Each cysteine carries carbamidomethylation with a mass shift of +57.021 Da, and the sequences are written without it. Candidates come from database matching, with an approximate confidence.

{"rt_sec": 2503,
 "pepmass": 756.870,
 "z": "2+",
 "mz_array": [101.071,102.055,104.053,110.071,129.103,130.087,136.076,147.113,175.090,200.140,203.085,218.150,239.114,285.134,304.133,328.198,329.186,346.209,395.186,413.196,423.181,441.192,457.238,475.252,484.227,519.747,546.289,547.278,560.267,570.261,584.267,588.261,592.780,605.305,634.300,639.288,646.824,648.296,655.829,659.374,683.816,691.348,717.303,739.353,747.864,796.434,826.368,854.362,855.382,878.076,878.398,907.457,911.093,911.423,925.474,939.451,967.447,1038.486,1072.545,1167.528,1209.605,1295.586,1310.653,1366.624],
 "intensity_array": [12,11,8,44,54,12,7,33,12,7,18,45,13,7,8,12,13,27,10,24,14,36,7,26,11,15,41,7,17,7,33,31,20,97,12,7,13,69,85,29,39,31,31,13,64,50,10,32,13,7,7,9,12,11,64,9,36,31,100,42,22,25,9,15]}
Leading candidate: MATHFEHLAEQAK, probability 99%
Modifications: none; Molecular formula: C66H101N19O20S; Share of listed intensity explained: 92%; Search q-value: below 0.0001; Observed mass: 1511.725 Da; Residues the ladder does not order: none
Interpreted peaks:
* 101.071 = Q immonium
* 102.055 = E immonium
* 104.053 = M immonium
* 110.071 = H immonium
* 129.103 = y1-H2O+
* 130.087 = y1-NH3+
* 147.113 = y1+
* 175.090 = a2+
* 200.140 = y2-H2O+
* 203.085 = b2+
* 218.150 = y2+
* 239.114 = internal-TH
* 285.134 = internal-HF
* 304.133 = b3+
* 328.198 = y3-H2O+
* 329.186 = y3-NH3+
* 346.209 = y3+
* 413.196 = a4+
* 423.181 = b4-H2O+
* 441.192 = b4+
* 457.238 = y4-H2O+
* 475.252 = y4+
* 484.227 = b8++
* 519.747 = b9++
* 546.289 = y5+
* 560.267 = a5+
* 584.267 = b10++
* 588.261 = b5+
* 605.305 = y10++
* 639.288 = b11-H2O++
* 646.824 = y11-H2O++
* 648.296 = b11++
* 655.829 = y11++
* 659.374 = y6+
* 683.816 = b12++
* 691.348 = y12++
* 717.303 = b6+
* 747.864 = prec-H2O++
* 796.434 = y7+
* 826.368 = a7+
* 854.362 = b7+
* 907.457 = y8-H2O+
* 925.474 = y8+
* 939.451 = a8+
* 967.447 = b8+
* 1038.486 = b9+
* 1072.545 = y9+
* 1167.528 = b10+
* 1209.605 = y10+
* 1295.586 = b11+
* 1310.653 = y11+
* 1366.624 = b12+

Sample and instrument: Proteolysis was carried out with trypsin. Spectra from Orbitrap Exploris 480, fragmentation method HCD.